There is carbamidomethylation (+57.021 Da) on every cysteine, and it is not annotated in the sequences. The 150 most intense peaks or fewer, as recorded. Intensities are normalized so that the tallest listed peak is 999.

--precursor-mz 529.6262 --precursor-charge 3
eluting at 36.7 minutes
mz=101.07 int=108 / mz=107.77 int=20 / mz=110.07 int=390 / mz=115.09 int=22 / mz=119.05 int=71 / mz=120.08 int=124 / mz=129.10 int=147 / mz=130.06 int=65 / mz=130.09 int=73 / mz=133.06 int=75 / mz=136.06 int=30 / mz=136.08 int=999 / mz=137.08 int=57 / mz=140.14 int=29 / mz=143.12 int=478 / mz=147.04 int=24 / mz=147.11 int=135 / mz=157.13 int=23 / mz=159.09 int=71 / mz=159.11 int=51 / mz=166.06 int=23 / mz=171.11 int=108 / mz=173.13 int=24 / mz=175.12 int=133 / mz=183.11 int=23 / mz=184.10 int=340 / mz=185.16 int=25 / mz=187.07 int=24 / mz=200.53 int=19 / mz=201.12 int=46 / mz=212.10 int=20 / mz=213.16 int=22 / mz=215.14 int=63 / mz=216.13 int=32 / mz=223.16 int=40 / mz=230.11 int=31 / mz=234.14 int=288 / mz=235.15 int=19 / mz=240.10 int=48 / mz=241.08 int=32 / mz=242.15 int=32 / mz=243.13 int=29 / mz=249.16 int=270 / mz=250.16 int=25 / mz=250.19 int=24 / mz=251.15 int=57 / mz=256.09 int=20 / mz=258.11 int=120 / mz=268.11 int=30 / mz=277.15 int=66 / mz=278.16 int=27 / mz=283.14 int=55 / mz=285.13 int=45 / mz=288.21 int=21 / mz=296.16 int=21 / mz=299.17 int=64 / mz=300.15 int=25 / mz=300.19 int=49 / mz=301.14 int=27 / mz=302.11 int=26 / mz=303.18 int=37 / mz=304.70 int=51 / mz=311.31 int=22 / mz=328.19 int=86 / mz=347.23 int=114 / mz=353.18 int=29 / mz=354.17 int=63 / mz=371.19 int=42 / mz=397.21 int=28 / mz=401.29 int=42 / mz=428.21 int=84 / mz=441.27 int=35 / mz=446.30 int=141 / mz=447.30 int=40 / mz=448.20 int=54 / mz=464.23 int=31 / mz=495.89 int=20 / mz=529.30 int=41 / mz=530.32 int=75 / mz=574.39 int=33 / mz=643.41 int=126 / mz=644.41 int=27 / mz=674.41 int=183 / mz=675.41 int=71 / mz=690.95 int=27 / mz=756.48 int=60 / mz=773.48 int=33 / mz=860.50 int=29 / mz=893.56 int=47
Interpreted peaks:
147.11 → y1
234.14 → y2
347.23 → y3
446.30 → y4
674.41 → y5
773.48 → y6
171.11 → b2
299.17 → b3
428.21 → b4
129.10 → y1-H2O
130.09 → y1-NH3
216.13 → y2-H2O
215.14 → y4-NH3(2+)
143.12 → a2
300.15 → int(IAD)
300.19 → int(VLS)
353.18 → int(IQE-H2O)
371.19 → int(IQE)
441.27 → int(K[+100.0160]VL)
101.07 → imm. Q
235.15 → y2 M+1
447.30 → y4 M+1
675.41 → y5 M+1
Top hit: GIQEIADSVK[+100.0160]VLSK
ID confidence: high
Modifications: succinylation on K10; Elemental formula: C69H119N17O25; Precursor mass error: +0.3 ppm; Explained intensity: 33%; Backbone bonds with an ion: 9 of 13; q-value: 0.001; Measured neutral mass: 1585.857 Da; Residues the ladder does not order: G1-I2, I5-S8

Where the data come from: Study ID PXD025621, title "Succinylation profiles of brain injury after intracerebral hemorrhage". The sample originates from Mus musculus. Experimental condition: strain: C57BL/6; material: brain tissue; treatment: sham (saline injection); time: 3 days after surgery; extract: succinyllysine-enriched peptides. The sample was digested using trypsin. Fragmentation was carried out by HCD, with Q Exactive HF as the instrument.